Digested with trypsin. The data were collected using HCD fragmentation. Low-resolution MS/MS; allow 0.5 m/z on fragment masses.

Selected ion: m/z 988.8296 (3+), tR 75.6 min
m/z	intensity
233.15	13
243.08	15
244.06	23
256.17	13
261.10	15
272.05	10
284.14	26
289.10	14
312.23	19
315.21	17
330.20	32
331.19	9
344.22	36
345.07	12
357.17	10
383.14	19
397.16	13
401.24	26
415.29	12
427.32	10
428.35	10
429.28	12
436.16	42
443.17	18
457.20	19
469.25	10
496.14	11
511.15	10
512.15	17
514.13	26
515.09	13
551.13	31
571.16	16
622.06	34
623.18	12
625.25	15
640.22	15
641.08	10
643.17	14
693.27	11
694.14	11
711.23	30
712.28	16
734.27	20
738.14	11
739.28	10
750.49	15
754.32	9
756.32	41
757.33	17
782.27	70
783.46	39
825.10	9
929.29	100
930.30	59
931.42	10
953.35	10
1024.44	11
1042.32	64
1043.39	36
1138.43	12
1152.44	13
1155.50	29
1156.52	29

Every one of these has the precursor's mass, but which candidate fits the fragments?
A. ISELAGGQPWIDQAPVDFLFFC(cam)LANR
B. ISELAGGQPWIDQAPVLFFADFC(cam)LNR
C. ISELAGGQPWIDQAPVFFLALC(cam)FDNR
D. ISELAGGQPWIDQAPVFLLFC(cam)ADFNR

Which one? D, ISELAGGQPWIDQAPVFLLFC(cam)ADFNR.

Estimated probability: 99%
Explained peaks: y2-NH3 272.05; y2 289.10; b3 330.20; y3 436.16; b4 443.17; b5 514.13; y4 551.13; b6 571.16; y5 622.06; y5 isotope 623.18; b14++ 734.27; b8 756.32; b8 isotope 757.33; y6 782.27; y6 isotope 783.46; y7 929.29; y7 isotope 930.30; y8 1042.32; y8 isotope 1043.39; y9-NH3 1138.43; b11 1152.44; y9 1155.50